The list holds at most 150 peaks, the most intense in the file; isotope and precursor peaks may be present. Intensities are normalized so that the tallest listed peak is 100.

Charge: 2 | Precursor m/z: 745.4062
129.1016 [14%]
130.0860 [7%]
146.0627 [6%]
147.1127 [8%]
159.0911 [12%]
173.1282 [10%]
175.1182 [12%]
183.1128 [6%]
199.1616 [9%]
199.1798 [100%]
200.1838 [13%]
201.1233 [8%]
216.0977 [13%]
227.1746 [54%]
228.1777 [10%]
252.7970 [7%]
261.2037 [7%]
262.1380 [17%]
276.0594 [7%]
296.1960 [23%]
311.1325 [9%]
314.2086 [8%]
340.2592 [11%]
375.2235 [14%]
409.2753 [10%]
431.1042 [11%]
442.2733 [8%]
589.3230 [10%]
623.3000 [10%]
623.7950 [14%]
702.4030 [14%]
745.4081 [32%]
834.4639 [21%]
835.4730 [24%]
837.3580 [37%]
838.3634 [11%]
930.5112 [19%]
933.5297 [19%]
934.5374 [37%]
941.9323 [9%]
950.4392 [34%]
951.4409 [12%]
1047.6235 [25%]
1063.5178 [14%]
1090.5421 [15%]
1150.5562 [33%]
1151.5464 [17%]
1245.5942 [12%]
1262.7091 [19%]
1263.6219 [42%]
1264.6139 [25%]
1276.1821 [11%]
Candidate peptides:
1) LLLSILGMNSWDK	99%
Mods: none; Theoretical neutral mass: 1488.8010 Da; Mass error: -2.1 ppm; Bonds covered: 7 of 12; Protein's organism: Homo sapiens; Precursor neutral mass: 1488.798 Da
Fragment annotation: 129.1016 is y1-H2O, 130.0860 is y1-NH3, 147.1127 is y1, 159.0911 is imm. W, 173.1282 is internal LS-CO, 183.1128 is internal LS-H2O, 199.1798 is a2, 200.1838 is a2 13C, 201.1233 is internal LS, 227.1746 is b2, 228.1777 is b2 13C, 262.1380 is y2, 296.1960 is internal LLS-H2O, 314.2086 is internal LLS, 340.2592 is b3, 409.2753 is b4-H2O, 745.4081 is precursor^2, 837.3580 is y7, 838.3634 is y7 13C, 950.4392 is y8, 951.4409 is y8 13C, 1063.5178 is y9, 1150.5562 is y10, 1263.6219 is y11

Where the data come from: The origin of the sample is Homo sapiens. Conditions of this sample: material: retinal pigment epithelium, organelle-enriched fraction; clinical group: early AMD (Minnesota Grading System stage 2). The peptides result from digestion with trypsin. MS/MS acquired on Orbitrap Fusion Lumos.